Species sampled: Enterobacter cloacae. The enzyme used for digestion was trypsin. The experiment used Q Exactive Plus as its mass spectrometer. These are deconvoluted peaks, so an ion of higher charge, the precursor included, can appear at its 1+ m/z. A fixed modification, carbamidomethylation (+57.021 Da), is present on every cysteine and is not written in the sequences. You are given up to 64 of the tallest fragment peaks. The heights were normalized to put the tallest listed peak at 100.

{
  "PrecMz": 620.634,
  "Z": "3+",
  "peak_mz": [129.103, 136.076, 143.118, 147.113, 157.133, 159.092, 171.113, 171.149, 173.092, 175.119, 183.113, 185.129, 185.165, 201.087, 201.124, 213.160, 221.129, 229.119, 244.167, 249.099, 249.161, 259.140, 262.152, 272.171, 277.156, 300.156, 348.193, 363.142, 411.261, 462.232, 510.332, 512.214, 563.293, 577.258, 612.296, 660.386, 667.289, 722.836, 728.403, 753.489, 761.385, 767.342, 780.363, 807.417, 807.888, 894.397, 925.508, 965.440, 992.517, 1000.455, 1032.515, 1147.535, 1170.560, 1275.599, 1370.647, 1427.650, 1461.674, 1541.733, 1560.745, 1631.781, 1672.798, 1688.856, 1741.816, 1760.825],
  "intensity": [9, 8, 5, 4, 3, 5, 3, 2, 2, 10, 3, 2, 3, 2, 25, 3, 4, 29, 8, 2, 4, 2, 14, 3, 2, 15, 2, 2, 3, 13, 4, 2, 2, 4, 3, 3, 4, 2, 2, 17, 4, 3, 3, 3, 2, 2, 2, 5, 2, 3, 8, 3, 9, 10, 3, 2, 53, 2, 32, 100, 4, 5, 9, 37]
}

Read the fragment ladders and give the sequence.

Precursor neutral mass is 1858.880 Da (m/z 620.634, charge state 3+).

Beginning at water plus a proton (19.018), read the y ions from the C-terminus:
y1 175.119: +156.101 = R
y2 262.152: +87.033 = S
y4 462.232: +200.080 = possibly A + E
y5 577.258: +115.026 = D
y7 761.385: +184.127 = possibly A + L/I
y9 1032.515: +271.130 = possibly D + R
y10 1147.535: +115.020 = D
y11 1275.599: +128.064 = Q
y12 1461.674: +186.075 = W
y13 1560.745: +99.071 = V
y14 1631.781: +71.036 = A
y15 1760.825: +129.044 = E
From the last y ion up to MH+: 99.06 = V

b ladder from the N-terminus, baseline proton = 1.007:
b2 229.119: +228.112 = possibly D + L/I, or E + V, or M + P
b3 300.156: +71.037 = A
b 1170.560: +870.404 = an open gap

Joining the ladders at b 1170.560 and y 761.385: 71.05 = A
Joining the ladders at b 1170.560 and y 577.258: 113.08 = L/I

Together the steps give VEAVWQD(271.130 Da)ALD(200.080 Da)SR, with each open stretch written as its mass. Each L may be isoleucine.

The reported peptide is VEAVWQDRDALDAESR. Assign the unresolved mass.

271.130 = RD (calculated 271.128)
200.080 = AE (calculated 200.080)
The whole peptide comes to 1858.881 Da, against 1858.880 measured.

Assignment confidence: very strong
Labelled peaks:
143.118  int(AV-CO)
157.133  int(AL-CO)
159.092  imm(W)
171.113  int(AV)
173.092  int(EA-CO)
175.119  y(1)
185.129  int(AL)
201.087  int(EA)
201.124  a(2)
229.119  b(2)
262.152  y(2)
300.156  b(3)
462.232  y(4)
577.258  y(5)
761.385  y(7)
807.888  y(14)-NH3++
1032.515  y(9)
1147.535  y(10)
1170.560  b(10)
1275.599  y(11)
1461.674  y(12)
1560.745  y(13)
1631.781  y(14)
1760.825  y(15)